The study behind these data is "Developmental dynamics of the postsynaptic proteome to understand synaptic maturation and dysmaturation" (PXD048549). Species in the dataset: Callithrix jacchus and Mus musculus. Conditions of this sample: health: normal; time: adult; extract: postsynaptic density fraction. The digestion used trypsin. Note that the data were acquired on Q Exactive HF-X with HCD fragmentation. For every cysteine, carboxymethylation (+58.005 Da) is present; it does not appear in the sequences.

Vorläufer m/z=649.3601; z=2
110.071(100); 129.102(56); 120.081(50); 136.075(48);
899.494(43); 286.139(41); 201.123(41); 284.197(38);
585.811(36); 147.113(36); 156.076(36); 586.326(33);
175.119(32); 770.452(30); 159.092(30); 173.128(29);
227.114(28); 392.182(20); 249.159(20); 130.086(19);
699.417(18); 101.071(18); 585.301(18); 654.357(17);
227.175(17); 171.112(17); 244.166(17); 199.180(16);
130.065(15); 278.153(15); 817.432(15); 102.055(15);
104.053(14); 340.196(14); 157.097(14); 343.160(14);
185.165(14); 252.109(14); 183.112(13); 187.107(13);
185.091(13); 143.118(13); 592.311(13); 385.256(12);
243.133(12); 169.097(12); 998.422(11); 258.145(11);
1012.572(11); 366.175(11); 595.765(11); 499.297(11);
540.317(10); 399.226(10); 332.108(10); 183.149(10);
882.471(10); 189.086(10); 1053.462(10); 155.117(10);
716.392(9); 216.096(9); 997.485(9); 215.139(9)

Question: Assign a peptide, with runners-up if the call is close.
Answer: ADVIEALSNPIR
How sure: 0.98
Not ruled out: none found

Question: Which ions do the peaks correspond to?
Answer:
175.119  y1+
385.256  y3+
499.297  y4+
586.326  y5+
699.417  y6+
770.452  y7+
899.494  y8+
1012.572  y9+
286.139  b3+
399.226  b4+
882.471  y8-NH3+
258.145  a3+
102.055  imm. E

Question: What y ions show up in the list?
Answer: y1, y3, y4, y5, y6, y7, y8 and y9.

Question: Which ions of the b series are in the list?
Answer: b3 and b4.